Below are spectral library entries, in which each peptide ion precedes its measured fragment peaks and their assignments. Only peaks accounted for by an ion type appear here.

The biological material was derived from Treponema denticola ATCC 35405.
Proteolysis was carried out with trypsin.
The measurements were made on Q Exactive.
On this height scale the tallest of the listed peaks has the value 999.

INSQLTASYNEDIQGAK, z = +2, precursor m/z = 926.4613
1409.685;268 <y13>, 1296.604;727 <y12>, 1278.591;89 <y12-H2O>
1195.561;593 <y11>, 1124.522;743 <y10>, 1037.489;426 <y9>
874.426;410 <y8>, 760.381;284 <y7>, 742.372;84 <y7-H2O>
631.342;404 <y6>, 538.294;49 <b5-H2O>, 522.183;133 <int(YNED)>
516.313;722 <y5>, 472.205;114 <int(NEDI)>, 443.226;363 <b4>
426.199;288 <b4-NH3>, 425.215;203 <b4-H2O>, 403.230;731 <y4>
386.204;586 <y4-NH3>, 385.219;324 <y4-H2O>, 370.209;85 <int(IQGA)>
365.144;82 <int(SYN)>, 359.119;277 <int(NED)>, 357.174;77 <int(DIQ)>
330.140;582 <int(NSQ)>, 329.181;246 <int(SQL)>, 315.166;422 <b3>
312.128;243 <int(NSQ-H2O)>, 299.172;87 <int(IQG)>, 297.155;223 <b3-H2O>
275.171;596 <y3>, 258.145;84 <y3-NH3>, 257.124;123 <int(QGA)>
245.077;158 <int(ED)>, 244.093;192 <int(NE)>, 242.150;229 <int(QL)>
229.118;83 <int(DI)>, 228.134;999 <b2>, 218.149;107 <y2>
216.098;837 <int(SQ)>, 215.139;110 <int(LT)>, 214.155;112 <int(QL-CO)>
211.107;261 <b2-NH3>, 202.082;346 <int(NS)>, 201.123;123 <y2-NH3>
200.139;186 <a2>, 198.087;141 <int(SQ-H2O)>, 197.128;140 <int(LT-H2O)>
159.077;124 <int(AS)>, 147.113;294 <y1>, 136.076;295 <Y immonium>
130.086;175 <y1-NH3>, 129.102;649 <y1-H2O>
ID confidence: very high

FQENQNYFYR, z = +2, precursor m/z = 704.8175
1261.564;14 <y9>, 1244.535;52 <y9-NH3>, 1133.501;280 <y8>
1116.478;55 <y8-NH3>, 1115.489;40 <y8-H2O>, 1004.458;161 <y7>
987.439;26 <y7-NH3>, 890.417;76 <y6>, 873.390;37 <y6-NH3>
762.357;100 <y5>, 745.336;25 <y5-NH3>, 648.314;84 <y4>
622.276;32 <y9-H2O++>, 520.217;11 <int(NQNY)>, 485.252;110 <y3>
425.181;18 <int(NYF)>, 405.177;17 <b3>, 388.152;14 <b3-NH3>
372.152;20 <int(QEN)>, 357.152;17 <int(NQN)>, 354.140;23 <int(QEN-H2O)>
338.182;111 <y2>, 321.155;58 <y2-NH3>, 311.138;21 <int(YF)>
283.144;35 <int(YF-CO)>, 278.112;18 <int(NY)>, 276.134;152 <b2>
259.108;99 <b2-NH3>, 258.107;22 <int(QE)>, 250.119;14 <int(NY-CO)>
248.140;12 <a2>, 244.092;11 <int(EN)>, 243.108;46 <int(NQ)>
240.097;28 <int(QE-H2O)>, 230.113;15 <int(QE-CO)>, 226.082;45 <int(EN-H2O)>
175.119;189 <y1>, 158.092;27 <y1-NH3>, 136.076;57 <Y immonium>
120.081;999 <F immonium>
ID confidence: very high

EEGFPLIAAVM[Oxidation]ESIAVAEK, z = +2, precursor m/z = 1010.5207
1557.846;61 <y15>, 1493.851;96 <y15-CH4SO>, 1347.724;65 <y13>
1283.723;100 <y13-CH4SO>, 1234.630;178 <y12>, 1170.636;212 <y12-CH4SO>
1163.597;107 <y11>, 1099.604;134 <y11-CH4SO>, 1092.563;70 <y10>
1028.560;112 <y10-CH4SO>, 993.491;112 <y9>, 929.493;143 <y9-CH4SO>
928.477;44 <b9>, 910.466;48 <b9-H2O>, 846.459;87 <y8>
717.414;136 <y7>, 673.312;44 <b6>, 655.306;54 <b6-H2O>
645.319;49 <a6>, 630.382;73 <y6>, 565.370;104 <int(PLIAAV)>
542.220;48 <b5-H2O>, 517.297;277 <y5>, 466.303;195 <int(PLIAA)>
463.180;52 <b4>, 447.191;46 <int(AVM[Oxidation]E)>, 446.261;173 <y4>
445.172;240 <b4-H2O>, 435.188;125 <a4>, 395.265;181 <int(PLIA)>
389.184;55 <int(AAVM[Oxidation])>, 376.153;69 <int(VM[Oxidation]E)>, 347.192;296 <y3>
324.228;315 <int(PLI)>, 316.113;299 <b3>, 302.149;66 <int(GFP)>
298.103;300 <b3-H2O>, 277.085;102 <int(M[Oxidation]E)>, 276.155;79 <y2>
272.160;54 <int(SIA)>, 259.093;159 <b2>, 258.144;112 <y2-H2O>
256.165;44 <int(IAA)>, 247.109;54 <int(VM[Oxidation])>, 242.149;58 <int(AAV)>
241.082;585 <b2-H2O>, 231.097;129 <a2>, 211.144;929 <int(PL)>
201.087;55 <int(AE)>, 187.072;45 <int(EG)>, 185.128;46 <int(IA)>
183.149;652 <int(PL-CO)>, 171.113;46 <int(AV)>, 147.113;163 <y1>
130.086;85 <y1-NH3>, 129.102;120 <y1-H2O>, 120.081;999 <F immonium>
ID confidence: very high

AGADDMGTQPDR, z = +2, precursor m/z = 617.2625
1162.472;39 <y11>, 1034.421;270 <y9>, 1017.403;24 <y9-NH3>
919.395;318 <y8>, 902.376;22 <y8-NH3>, 901.385;34 <y8-H2O>
804.367;583 <y7>, 787.342;29 <y7-NH3>, 786.355;44 <y7-H2O>
673.326;999 <y6>, 655.316;82 <y6-H2O>, 598.297;12 <y5-H2O>
515.258;131 <y4>, 498.230;71 <y4-NH3>, 497.250;25 <y4-H2O>
430.157;90 <b5>, 418.179;11 <int(MGTQ)>, 412.145;73 <b5-H2O>
405.145;11 <int(DMGT)>, 402.161;14 <a5>, 387.199;599 <y3>
370.172;327 <y3-NH3>, 359.119;110 <int(GADD)>, 341.145;13 <int(QPD)>
328.161;12 <y6-H2O++>, 327.167;45 <int(TQP)>, 315.130;124 <b4>
309.155;12 <int(TQP-H2O)>, 304.097;30 <int(DMG)>, 302.098;169 <int(ADD)>
297.120;31 <b4-H2O>, 290.146;35 <y2>, 290.116;11 <int(MGT)>
287.135;29 <a4>, 273.121;42 <y2-NH3>, 247.075;33 <int(DM)>
244.093;165 <int(GAD)>, 231.061;63 <int(DD)>, 230.113;63 <int(TQ)>
226.119;13 <int(QP)>, 219.080;49 <int(DM-CO)>, 213.087;48 <int(PD)>
212.103;26 <int(TQ-H2O)>, 203.067;14 <int(DD-CO)>, 200.103;188 <b3>
189.069;13 <int(MG)>, 187.072;116 <int(AD)>, 175.119;648 <y1>
159.077;76 <int(GT)>, 158.093;47 <y1-NH3>, 141.066;170 <int(GT-H2O)>
129.066;480 <b2>
ID confidence: very high